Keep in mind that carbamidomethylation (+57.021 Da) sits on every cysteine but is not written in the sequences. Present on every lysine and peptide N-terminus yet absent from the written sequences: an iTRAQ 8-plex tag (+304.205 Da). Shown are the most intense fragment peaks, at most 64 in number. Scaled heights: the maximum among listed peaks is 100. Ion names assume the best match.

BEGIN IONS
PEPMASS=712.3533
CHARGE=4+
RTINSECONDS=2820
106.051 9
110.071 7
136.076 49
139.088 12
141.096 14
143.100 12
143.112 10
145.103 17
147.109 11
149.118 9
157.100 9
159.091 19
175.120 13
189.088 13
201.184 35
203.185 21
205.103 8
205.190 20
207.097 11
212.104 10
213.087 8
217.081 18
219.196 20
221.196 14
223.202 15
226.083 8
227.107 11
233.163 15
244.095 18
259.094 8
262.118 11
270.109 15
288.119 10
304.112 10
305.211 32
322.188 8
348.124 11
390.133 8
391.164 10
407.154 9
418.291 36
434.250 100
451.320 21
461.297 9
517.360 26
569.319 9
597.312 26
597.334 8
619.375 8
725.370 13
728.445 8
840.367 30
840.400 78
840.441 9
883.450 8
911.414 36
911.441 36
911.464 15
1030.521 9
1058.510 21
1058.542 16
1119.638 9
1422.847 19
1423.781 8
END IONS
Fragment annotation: 106.05 y1, 136.08 immonium Y, 189.09 y2-H2O, 207.10 y2, 270.11 int(GET-H2O), 288.12 int(GET), 304.11 y3-H2O, 305.21 cleaved tag, 348.12 int(TMD), 407.15 int(YQD), 434.25 b1, 569.32 a2, 597.31 b2, 725.37 b3, 840.40 b4, 911.44 b5, 1058.51 b6
Top hit: EYQDAFLFNELKGETMDTS - highly likely
Precursor mass error: -3.5 ppm; Intensity explained: 40%; Cleavages seen: 8 of 18; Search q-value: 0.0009; Protein: RuvB-like helicase (RUVBL2, A0ABI7YDC1); Location: 445-463; Protein's organism: Felis catus

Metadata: The sample comes from Felis catus. Experimental condition: time: 7 days post-infection. The digestion used trypsin. Recorded on TripleTOF 5600.